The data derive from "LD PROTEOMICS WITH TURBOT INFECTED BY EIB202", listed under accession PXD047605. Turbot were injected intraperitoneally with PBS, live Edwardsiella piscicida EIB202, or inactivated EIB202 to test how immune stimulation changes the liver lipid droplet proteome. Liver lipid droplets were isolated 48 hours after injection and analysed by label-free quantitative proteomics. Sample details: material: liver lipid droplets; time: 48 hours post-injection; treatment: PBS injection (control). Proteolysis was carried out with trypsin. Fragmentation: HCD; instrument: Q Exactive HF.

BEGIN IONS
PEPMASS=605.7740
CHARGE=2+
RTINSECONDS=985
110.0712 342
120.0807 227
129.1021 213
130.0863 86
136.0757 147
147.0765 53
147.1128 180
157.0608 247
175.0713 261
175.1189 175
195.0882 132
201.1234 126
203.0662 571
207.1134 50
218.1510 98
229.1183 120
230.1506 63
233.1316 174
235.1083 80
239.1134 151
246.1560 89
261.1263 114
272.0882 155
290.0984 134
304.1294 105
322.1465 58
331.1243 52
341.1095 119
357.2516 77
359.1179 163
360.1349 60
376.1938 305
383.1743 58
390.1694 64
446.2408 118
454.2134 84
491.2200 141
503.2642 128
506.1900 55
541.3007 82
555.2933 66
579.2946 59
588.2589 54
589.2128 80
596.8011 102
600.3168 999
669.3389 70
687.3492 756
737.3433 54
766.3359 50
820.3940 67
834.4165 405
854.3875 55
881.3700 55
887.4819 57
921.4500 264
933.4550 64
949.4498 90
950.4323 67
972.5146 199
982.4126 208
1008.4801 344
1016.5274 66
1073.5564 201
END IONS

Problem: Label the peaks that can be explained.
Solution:
m/z 147.1128: y1
m/z 218.1510: y2
m/z 446.2408: y4
m/z 503.2642: y5
m/z 600.3168: y6
m/z 687.3492: y7
m/z 834.4165: y8
m/z 921.4500: y9
m/z 1008.4801: y10
m/z 203.0662: b2
m/z 290.0984: b3
m/z 129.1021: y1-H2O
m/z 130.0863: y1-NH3
m/z 201.1234: y2-NH3
m/z 669.3389: y7-H2O
m/z 272.0882: b3-H2O
m/z 359.1179: b4-H2O
m/z 506.1900: b5-H2O
m/z 175.0713: a2
m/z 207.1134: internal SF-CO
m/z 235.1083: internal SF
m/z 383.1743: internal PGPM
m/z 454.2134: internal PGPMA
m/z 120.0807: immonium F

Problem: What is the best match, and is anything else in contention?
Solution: SDSSFSPGPMAK
Confidence: 0.99

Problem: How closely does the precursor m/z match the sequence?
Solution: A theoretical m/z of 605.7741 puts the error at -0.1 ppm.